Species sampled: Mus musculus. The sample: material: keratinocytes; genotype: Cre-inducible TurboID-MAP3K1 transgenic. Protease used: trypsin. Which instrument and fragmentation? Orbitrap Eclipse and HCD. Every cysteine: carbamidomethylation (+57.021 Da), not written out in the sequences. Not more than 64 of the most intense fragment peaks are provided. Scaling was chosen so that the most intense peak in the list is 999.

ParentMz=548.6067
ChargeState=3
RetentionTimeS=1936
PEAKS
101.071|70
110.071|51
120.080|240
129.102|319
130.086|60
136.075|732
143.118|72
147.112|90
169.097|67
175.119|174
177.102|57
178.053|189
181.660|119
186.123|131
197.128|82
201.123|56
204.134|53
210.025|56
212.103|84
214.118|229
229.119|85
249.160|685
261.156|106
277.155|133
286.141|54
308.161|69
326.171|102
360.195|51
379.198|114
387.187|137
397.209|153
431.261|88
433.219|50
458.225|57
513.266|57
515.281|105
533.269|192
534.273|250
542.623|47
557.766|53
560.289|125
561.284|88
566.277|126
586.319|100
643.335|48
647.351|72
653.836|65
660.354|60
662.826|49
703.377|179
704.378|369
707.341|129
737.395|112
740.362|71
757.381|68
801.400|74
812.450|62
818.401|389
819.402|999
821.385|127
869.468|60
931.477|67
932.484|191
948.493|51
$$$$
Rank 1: VNVEAPNVNM[+15.9949]EGLGGK
Assignment confidence: 90%
Mods: oxidation on M10; Formula: C68H114N20O25S; Calculated monoisotopic mass: 1642.7985 Da; Precursor error: -0.1 ppm; Intensity explained: 18%; Protein: AHNAK nucleoprotein (Ahnak, E9Q616); Species: Mus musculus; Stretches of unproven order: V1-N2, V3-A5, P6-V8, M10-E11, G12-L13
Peaks accounted for:
ion	m/z
y1-H2O	129.102
b2	214.118
a2	186.123
y7	707.341
y8	821.385
y11++	566.277
y3	261.156
y1	147.112
y5	431.261
y8-CH4SO	757.381
y1-NH3	130.086
b5	513.266
y11-NH3++	557.766
y2	204.134